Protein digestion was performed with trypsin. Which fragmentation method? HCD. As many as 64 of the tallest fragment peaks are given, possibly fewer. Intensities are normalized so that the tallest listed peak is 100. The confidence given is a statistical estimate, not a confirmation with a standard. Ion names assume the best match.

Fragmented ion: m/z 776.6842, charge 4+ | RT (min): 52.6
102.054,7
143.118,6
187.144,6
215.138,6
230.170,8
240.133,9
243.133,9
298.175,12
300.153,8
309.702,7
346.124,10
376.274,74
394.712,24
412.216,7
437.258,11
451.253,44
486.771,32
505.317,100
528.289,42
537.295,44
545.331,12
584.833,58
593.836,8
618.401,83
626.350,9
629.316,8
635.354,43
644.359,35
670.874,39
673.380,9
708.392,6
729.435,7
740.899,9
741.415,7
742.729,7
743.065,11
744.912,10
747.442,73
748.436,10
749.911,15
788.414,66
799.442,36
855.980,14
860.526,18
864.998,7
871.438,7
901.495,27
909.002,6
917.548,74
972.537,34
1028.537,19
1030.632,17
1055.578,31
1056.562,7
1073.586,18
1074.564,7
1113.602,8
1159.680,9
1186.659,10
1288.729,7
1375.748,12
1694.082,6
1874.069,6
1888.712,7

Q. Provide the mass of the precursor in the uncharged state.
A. In daltons, 3102.708, from (m/z − 1.00728) × 4.

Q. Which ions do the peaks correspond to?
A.
mz,ion
102.054,immonium E
187.144,internal TL-CO
215.138,internal TL
230.170,tag ion
243.133,internal EI
300.153,internal DIA
309.702,y3++
346.124,internal SEE
376.274,y1
505.317,y2
545.331,b3
618.401,y3
729.435,y4-H2O
744.912,y11++
747.442,y4
788.414,b5
860.526,y5
901.495,b6
909.002,y15++
917.548,y6
972.537,b7
1030.632,y7
1055.578,b8-H2O
1056.562,b8-NH3
1073.586,b8
1159.680,y8
1186.659,b9
1288.729,y9
1375.748,y10

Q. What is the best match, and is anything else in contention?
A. (+229.16)-AMLQDIATLTAGTVISEEIGLELEK(+229.16)
Match confidence: 0.90

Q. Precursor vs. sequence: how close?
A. Theory gives m/z 776.6858; the error is then -2.0 ppm.

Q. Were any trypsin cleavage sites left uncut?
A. No.

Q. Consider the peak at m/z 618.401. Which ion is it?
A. That's y3 at m/z 618.401, in other words the last 3 residues (LEK), charge 1+.